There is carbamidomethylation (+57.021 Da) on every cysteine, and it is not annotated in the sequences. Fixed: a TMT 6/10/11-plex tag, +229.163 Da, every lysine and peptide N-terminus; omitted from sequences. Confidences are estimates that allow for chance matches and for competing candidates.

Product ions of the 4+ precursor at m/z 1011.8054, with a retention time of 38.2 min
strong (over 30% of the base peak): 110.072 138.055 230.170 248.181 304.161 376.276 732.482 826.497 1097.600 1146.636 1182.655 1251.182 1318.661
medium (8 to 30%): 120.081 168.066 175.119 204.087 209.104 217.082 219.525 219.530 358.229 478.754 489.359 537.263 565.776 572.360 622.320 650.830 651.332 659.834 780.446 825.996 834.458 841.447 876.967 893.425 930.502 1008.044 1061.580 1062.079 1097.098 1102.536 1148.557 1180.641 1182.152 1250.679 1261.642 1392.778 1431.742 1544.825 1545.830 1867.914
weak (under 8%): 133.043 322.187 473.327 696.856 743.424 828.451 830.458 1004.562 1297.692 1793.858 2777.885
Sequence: QTIGNSCGTIGLIHAVANNQDKLGFEDGSVLK (prob. 99%)
Modifications: only the fixed ones
Theoretical neutral mass: 4043.1718 Da
Mass error: +5.1 ppm
Neutral mass: 4043.192 Da
Order not fixed by the main ion series: T2-I3, G4-N5, C7-T9, N19-D21, K22-L23, G24-D27, G28-V30
Ion assignments: 110.072 = imm. H, 120.081 = imm. F, 133.043 = imm. C(cam), 209.104 = int HA, 230.170 = cleaved tag, 322.187 = int IHA, 358.229 = b1, 376.276 = y1, 489.359 = y2, 572.360 = b3, 732.482 = y5, 743.424 = b5, 825.996 = y11++, 826.497 = y11++ 13C, 830.458 = b6, 841.447 = b14++, 876.967 = b15++, 1004.562 = y14++, 1061.580 = y15++, 1062.079 = y15++ 13C, 1097.098 = y16++, 1097.600 = y16++ 13C, 1146.636 = y17++, 1148.557 = b9, 1180.641 = y9, 1182.152 = y18++, 1182.655 = y18++ 13C, 1250.679 = y19++, 1251.182 = y19++ 13C, 1261.642 = b10, 1318.661 = b11, 1431.742 = b12, 1544.825 = b13, 1545.830 = b13 13C

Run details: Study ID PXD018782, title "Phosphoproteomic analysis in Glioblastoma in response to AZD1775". Organism(s): Homo sapiens. Enzyme: trypsin. The spectra were recorded with HCD fragmentation.